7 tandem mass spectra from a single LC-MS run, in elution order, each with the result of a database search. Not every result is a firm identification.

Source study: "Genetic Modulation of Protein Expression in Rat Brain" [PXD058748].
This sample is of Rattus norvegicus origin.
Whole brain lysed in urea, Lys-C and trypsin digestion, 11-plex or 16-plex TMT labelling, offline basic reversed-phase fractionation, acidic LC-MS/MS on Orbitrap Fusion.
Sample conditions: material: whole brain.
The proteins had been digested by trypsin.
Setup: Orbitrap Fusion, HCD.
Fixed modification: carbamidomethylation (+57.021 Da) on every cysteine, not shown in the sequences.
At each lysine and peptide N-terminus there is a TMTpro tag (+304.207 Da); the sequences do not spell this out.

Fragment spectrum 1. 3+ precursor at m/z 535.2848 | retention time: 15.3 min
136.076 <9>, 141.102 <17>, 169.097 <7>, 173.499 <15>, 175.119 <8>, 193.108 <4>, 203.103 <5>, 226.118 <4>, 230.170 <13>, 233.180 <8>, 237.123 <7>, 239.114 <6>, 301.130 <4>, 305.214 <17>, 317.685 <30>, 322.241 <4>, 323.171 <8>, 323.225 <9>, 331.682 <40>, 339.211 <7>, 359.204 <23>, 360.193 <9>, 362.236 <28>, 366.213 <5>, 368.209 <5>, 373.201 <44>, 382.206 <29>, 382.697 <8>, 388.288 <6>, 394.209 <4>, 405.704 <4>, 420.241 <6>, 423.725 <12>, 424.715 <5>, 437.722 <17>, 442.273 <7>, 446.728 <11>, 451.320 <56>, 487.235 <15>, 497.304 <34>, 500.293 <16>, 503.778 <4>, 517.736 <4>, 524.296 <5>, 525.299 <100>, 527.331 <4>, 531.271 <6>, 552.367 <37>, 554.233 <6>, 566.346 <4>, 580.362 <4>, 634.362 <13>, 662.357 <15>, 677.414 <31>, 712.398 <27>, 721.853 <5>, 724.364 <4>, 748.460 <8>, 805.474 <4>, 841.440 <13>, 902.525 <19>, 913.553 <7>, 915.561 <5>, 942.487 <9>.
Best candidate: GYHTECTK, high, 99%
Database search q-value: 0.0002; Organism: Rattus norvegicus; Measured neutral mass: 1602.833 Da; Stretches of unproven order: none
Peak labels:
451.320 → y1 +K
552.367 → y2 +T
712.398 → y3 +C
841.440 → y4 +E
942.487 → y5 +T
362.236 → b1 +G
525.299 → b2 +Y
662.357 → b3 +H
331.682 → b3^2
382.206 → b4^2 +T
446.728 → b5^2 +E
531.271 → y6-18^2
373.201 → b4-18^2
437.722 → b5-18^2
517.736 → b6-18^2
497.304 → a2
634.362 → a3
239.114 → int(HT)
301.130 → int(YH)
136.076 → imm Y
305.214 → whole tag

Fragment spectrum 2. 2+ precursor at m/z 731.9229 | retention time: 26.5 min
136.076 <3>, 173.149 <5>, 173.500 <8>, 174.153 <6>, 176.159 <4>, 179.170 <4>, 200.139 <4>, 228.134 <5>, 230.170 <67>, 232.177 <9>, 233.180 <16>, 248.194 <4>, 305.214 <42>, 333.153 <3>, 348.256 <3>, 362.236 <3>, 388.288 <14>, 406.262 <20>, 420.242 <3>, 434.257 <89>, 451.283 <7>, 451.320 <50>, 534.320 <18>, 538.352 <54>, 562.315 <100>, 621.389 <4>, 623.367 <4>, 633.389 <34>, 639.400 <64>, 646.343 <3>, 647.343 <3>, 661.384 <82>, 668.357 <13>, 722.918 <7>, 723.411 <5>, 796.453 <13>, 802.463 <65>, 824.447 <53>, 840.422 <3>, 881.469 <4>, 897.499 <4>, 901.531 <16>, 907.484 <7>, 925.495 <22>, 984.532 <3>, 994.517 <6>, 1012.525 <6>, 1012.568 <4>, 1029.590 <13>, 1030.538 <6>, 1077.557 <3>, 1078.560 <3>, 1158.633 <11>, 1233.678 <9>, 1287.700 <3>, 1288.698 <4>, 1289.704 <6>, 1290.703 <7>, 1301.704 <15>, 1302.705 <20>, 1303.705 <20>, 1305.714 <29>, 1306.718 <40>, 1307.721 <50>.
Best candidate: EQVYTSK, high, 99%
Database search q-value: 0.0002; Organism: Rattus norvegicus; Measured neutral mass: 1461.831 Da; Stretches of unproven order: none
Peak labels:
451.320 → y1 +K
538.352 → y2 +S
639.400 → y3 +T
802.463 → y4 +Y
901.531 → y5 +V
1029.590 → y6 +Q
434.257 → b1 +E
562.315 → b2 +Q
661.384 → b3 +V
824.447 → b4 +Y
925.495 → b5 +T
1012.525 → b6 +S
621.389 → y3-18
1012.568 → y6-17
907.484 → b5-18
994.517 → b6-18
406.262 → a1
534.320 → a2
633.389 → a3
796.453 → a4
897.499 → a5
984.532 → a6
722.918 → prec-18^2
723.411 → prec-17^2
200.139 → int(QV-28)
228.134 → int(QV)
136.076 → imm Y
305.214 → whole tag

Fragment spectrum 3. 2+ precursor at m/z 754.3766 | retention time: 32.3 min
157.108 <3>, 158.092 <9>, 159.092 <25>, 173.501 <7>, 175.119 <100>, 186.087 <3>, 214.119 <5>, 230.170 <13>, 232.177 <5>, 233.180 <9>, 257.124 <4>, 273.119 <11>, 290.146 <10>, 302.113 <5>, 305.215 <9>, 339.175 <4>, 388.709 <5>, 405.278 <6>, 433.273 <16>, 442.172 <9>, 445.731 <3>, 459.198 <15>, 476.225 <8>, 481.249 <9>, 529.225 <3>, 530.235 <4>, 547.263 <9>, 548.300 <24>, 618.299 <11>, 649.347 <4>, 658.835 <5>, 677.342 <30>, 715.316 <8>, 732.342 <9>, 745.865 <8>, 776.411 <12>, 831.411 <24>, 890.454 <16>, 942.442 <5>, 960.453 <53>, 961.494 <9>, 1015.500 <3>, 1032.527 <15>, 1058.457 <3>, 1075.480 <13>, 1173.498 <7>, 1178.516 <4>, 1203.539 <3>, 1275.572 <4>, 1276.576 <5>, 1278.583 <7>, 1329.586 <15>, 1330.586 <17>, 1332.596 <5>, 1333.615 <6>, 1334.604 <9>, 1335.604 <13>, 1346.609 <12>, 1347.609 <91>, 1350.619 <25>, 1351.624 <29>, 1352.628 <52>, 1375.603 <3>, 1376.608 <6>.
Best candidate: QDEVNAAWDR, high, 99%
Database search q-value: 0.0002; Organism: Rattus norvegicus; Measured neutral mass: 1506.739 Da; Stretches of unproven order: none
Peak labels:
175.119 → y1 +R
290.146 → y2 +D
476.225 → y3 +W
547.263 → y4 +A
618.299 → y5 +A
732.342 → y6 +N
831.411 → y7 +V
960.453 → y8 +E
1075.480 → y9 +D
433.273 → b1 +Q
548.300 → b2 +D
677.342 → b3 +E
776.411 → b4 +V
890.454 → b5 +N
961.494 → b6 +A
1032.527 → b7 +A
157.108 → y1-18
158.092 → y1-17
273.119 → y2-17
459.198 → y3-17
530.235 → y4-17
715.316 → y6-17
942.442 → y8-18
1058.457 → y9-17
1015.500 → b7-17
405.278 → a1
649.347 → a3
745.865 → prec-17^2
186.087 → int(NA)
214.119 → int(VN)
257.124 → int(NAA)
302.113 → int(WD)
159.092 → imm W
305.215 → whole tag

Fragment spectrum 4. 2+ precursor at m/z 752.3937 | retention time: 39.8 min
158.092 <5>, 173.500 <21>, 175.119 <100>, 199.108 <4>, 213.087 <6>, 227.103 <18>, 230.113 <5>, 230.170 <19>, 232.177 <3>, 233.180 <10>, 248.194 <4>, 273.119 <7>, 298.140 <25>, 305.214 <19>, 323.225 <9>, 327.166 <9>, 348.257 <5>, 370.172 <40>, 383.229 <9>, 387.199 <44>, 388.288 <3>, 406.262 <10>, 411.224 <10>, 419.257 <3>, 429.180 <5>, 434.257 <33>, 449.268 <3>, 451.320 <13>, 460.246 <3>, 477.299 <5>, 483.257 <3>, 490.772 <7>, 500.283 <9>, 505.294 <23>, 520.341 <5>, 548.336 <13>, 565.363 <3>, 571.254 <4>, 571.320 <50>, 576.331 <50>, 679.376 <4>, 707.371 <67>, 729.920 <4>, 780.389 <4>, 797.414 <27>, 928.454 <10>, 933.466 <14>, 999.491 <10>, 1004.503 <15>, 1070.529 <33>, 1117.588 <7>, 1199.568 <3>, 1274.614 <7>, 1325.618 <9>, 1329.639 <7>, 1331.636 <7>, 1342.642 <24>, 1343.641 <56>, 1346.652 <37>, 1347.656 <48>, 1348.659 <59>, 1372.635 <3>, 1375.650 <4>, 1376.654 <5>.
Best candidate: EAAMPEAIPDR, high, 99%
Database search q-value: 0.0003; Organism: Rattus norvegicus; Measured neutral mass: 1502.773 Da; Stretches of unproven order: P5-E6, P9-D10
Peak labels:
175.119 → y1 +R
387.199 → y3 +PD
500.283 → y4 +I
571.320 → y5 +A
797.414 → y7 +PE
928.454 → y8 +M
999.491 → y9 +A
1070.529 → y10 +A
434.257 → b1 +E
505.294 → b2 +A
576.331 → b3 +A
707.371 → b4 +M
933.466 → b6 +PE
1004.503 → b7 +A
1117.588 → b8 +I
158.092 → y1-17
273.119 → y2-17
370.172 → y3-17
483.257 → y4-17
780.389 → y7-17
406.262 → a1
477.299 → a2
548.336 → a3
679.376 → a4
199.108 → int(PE-28)
213.087 → int(PD)
227.103 → int(PE)
298.140 → int(PEA)
411.224 → int(PEAI)
429.180 → int(AMPE)
305.214 → whole tag

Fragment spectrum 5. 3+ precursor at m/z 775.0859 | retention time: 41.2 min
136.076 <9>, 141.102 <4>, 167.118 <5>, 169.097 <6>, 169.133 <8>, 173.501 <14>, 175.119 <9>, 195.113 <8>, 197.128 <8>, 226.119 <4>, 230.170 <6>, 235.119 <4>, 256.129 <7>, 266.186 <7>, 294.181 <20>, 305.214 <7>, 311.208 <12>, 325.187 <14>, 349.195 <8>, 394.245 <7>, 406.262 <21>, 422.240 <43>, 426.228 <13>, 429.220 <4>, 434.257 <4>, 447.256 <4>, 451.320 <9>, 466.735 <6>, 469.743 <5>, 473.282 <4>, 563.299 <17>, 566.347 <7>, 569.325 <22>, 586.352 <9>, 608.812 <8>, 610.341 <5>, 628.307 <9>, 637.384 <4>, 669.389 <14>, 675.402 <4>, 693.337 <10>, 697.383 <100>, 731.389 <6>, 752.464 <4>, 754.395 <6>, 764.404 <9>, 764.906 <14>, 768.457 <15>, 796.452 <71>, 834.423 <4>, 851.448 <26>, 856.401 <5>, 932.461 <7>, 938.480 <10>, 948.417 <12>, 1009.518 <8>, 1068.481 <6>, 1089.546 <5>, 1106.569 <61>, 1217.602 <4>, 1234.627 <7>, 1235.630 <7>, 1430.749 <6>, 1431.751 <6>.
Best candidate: TYQVPPVQPASPGSHNALR, medium, 80%; TYQVPPVQPASPSGHNALR, very low, 15%
Measured neutral mass: 2322.236 Da
Peak labels (top candidate):
175.119 → y1 +R
473.282 → y4 +NAL
610.341 → y5 +H
754.395 → y7 +GS
851.448 → y8 +P
426.228 → y8^2
938.480 → y9 +S
469.743 → y9^2
1009.518 → y10 +A
1106.569 → y11 +P
1234.627 → y12 +Q
1430.749 → y14 +PV
764.404 → y15^2 +P
406.262 → b1 +T
569.325 → b2 +Y
697.383 → b3 +Q
796.452 → b4 +V
834.423 → y8-17
1089.546 → y11-17
1217.602 → y12-17
608.812 → y12-18^2
669.389 → a3
768.457 → a4
141.102 → int(PA-28)
167.118 → int(PP-28)
169.097 → int(PA)
169.133 → int(VP-28)
195.113 → int(PP)
197.128 → int(VP)
226.119 → int(QP)
256.129 → int(PAS)
294.181 → int(VPP)
325.187 → int(QVP)
422.240 → int(QVPP)
136.076 → imm Y
305.214 → whole tag
764.906 → y15^2+i
1235.630 → y12+i
1431.751 → y14+i

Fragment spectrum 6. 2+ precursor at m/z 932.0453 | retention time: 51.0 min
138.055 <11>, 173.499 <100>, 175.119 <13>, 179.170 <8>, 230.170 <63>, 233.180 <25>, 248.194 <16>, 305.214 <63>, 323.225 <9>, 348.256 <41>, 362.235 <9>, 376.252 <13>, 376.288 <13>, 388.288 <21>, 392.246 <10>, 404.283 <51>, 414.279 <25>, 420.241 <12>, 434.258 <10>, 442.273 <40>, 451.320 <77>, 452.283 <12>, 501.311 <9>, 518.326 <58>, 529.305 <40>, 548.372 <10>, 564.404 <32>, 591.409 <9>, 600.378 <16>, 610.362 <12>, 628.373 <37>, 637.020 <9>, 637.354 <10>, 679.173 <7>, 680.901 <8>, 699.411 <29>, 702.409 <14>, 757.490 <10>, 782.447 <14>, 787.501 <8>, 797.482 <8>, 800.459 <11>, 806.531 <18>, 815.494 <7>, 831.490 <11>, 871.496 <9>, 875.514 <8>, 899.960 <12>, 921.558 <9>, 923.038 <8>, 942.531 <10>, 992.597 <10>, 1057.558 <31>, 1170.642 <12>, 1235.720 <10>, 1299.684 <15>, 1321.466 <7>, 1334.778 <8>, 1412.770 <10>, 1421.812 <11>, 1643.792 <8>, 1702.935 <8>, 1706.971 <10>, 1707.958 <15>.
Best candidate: HSVATAADLELK, high, 99%
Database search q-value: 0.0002; Measured neutral mass: 1862.076 Da; Stretches of unproven order: none
Peak labels:
451.320 → y1 +K
564.404 → y2 +L
806.531 → y4 +LE
921.558 → y5 +D
992.597 → y6 +A
1235.720 → y9 +ATA
1334.778 → y10 +V
1421.812 → y11 +S
442.273 → b1 +H
529.305 → b2 +S
628.373 → b3 +V
699.411 → b4 +A
800.459 → b5 +T
871.496 → b6 +A
942.531 → b7 +A
1057.558 → b8 +D
1170.642 → b9 +L
1299.684 → b10 +E
1412.770 → b11 +L
702.409 → y11-18^2
610.362 → b3-18
782.447 → b5-18
414.279 → a1
501.311 → a2
600.378 → a3
923.038 → prec-18^2
305.214 → whole tag

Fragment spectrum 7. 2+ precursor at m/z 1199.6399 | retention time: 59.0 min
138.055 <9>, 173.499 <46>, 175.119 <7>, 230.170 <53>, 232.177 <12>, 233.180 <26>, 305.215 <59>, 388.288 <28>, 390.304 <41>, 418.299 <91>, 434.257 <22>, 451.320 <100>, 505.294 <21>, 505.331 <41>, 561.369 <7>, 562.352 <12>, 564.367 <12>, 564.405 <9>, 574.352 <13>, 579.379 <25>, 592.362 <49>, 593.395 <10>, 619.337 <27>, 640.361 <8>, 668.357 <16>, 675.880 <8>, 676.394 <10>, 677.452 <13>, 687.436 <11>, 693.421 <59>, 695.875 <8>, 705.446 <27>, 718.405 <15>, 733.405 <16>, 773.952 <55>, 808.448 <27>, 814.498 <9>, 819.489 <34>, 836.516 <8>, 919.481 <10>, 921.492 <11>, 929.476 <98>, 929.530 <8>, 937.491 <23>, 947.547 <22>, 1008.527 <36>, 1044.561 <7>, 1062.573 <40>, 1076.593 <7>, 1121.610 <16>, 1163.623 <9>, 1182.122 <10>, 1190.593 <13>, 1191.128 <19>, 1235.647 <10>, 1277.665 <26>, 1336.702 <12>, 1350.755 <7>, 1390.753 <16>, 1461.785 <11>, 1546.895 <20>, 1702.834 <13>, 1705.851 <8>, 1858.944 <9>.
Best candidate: LSSLNQDTNLAEDNQK, high, 99%
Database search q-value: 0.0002; Measured neutral mass: 2397.265 Da; Stretches of unproven order: none
Peak labels:
451.320 → y1 +K
579.379 → y2 +Q
693.421 → y3 +N
808.448 → y4 +D
937.491 → y5 +E
1008.527 → y6 +A
1121.610 → y7 +L
1235.647 → y8 +N
1336.702 → y9 +T
418.299 → b1 +L
505.331 → b2 +S
592.362 → b3 +S
705.446 → b4 +L
819.489 → b5 +N
947.547 → b6 +Q
1062.573 → b7 +D
1163.623 → b8 +T
1277.665 → b9 +N
1390.753 → b10 +L
1461.785 → b11 +A
1705.851 → b13 +ED
561.369 → y2-18
562.352 → y2-17
676.394 → y3-17
919.481 → y5-18
574.352 → b3-18
687.436 → b4-18
929.530 → b6-18
1044.561 → b7-18
390.304 → a1
564.367 → a3
677.452 → a4
1191.128 → prec-17^2
305.215 → whole tag